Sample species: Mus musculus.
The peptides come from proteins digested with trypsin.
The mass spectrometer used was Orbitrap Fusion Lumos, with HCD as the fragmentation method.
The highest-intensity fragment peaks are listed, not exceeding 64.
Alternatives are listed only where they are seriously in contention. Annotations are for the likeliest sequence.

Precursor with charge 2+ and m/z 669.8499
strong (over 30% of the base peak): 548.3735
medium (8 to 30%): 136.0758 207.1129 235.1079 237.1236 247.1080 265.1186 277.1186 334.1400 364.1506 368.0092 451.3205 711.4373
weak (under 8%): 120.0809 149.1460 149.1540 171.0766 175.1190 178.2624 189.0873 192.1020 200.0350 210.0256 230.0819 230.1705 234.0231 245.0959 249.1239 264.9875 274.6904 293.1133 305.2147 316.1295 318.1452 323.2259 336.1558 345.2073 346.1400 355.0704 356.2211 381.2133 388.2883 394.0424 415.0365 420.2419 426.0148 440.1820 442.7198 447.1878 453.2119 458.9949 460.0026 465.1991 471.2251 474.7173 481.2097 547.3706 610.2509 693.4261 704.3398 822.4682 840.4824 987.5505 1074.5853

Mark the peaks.
Imm-F at 120.0809; Imm-Y at 136.0758; internal TS-H2O at 171.0766; internal TS at 189.0873; internal SF-CO at 207.1129; internal SF at 235.1079; a2 at 237.1236; b2-H2O at 247.1080; internal FE-CO at 249.1239; b2 at 265.1186; internal FE at 277.1186; internal EY at 293.1133; whole tag at 305.2147; internal TSF-H2O at 318.1452; b3-H2O at 334.1400; internal TSF at 336.1558; internal SFE-H2O at 346.1400; internal SFE at 364.1506; internal FEY at 440.1820; y1 at 451.3205; internal TSFE at 465.1991; b4-H2O at 481.2097; y2 at 548.3735; b5-H2O at 610.2509; y3-H2O at 693.4261; y3 at 711.4373; y4-H2O at 822.4682; y4 at 840.4824; y5 at 987.5505; y6 at 1074.5853

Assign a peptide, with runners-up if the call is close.
YTSFEYPK(tmtpro) 99%